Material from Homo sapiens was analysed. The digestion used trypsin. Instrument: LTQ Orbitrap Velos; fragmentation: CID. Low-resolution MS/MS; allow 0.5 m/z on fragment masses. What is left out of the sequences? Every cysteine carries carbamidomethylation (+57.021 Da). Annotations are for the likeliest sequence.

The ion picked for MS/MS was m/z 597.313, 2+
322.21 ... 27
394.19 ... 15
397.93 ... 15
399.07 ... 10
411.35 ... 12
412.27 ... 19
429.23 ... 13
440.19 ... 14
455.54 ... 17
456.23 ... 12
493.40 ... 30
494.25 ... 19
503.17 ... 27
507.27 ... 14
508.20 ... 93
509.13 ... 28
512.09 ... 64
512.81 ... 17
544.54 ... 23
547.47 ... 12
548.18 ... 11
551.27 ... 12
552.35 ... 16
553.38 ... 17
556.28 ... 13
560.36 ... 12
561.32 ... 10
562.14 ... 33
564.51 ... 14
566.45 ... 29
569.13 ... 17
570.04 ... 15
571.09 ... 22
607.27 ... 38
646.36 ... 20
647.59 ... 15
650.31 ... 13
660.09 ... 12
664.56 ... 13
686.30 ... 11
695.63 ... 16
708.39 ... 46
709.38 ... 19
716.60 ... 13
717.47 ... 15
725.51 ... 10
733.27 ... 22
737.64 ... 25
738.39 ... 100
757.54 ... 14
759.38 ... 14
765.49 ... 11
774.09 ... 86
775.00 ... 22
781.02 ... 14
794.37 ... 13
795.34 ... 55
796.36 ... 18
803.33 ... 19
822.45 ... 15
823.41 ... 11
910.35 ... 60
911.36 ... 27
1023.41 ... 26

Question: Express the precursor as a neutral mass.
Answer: With 1.00728 as the proton mass, (m/z − 1.00728) × 2 = 1192.611 Da.

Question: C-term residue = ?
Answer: R, arginine.

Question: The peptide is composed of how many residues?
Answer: A total of 11 residues.

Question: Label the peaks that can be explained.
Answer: y2 +HR[+10.0083] 322.21, y4 +GE 508.20, y5 +V 607.27, y6 +T 708.39, y7 +S 795.34, y8 +D 910.35, y9 +I 1023.41, y9++ 512.09, b7 686.30, y4 M+1 509.13, y6 M+1 709.38, y7 M+1 796.36, y8 M+1 911.36

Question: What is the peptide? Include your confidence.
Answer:
1. GIIDSTVGEHR[+10.0083] (confidence 99%)

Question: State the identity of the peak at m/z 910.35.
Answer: m/z 910.35 is identified as y8, representing the last 8 residues (DSTVGEHR), charge 1+.

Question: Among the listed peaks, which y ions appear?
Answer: y2, y4, y5, y6, y7, y8 and y9.

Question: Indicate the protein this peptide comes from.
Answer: Plasma membrane calcium-transporting ATPase 4 (ATP2B4, P23634), residues 767 to 777.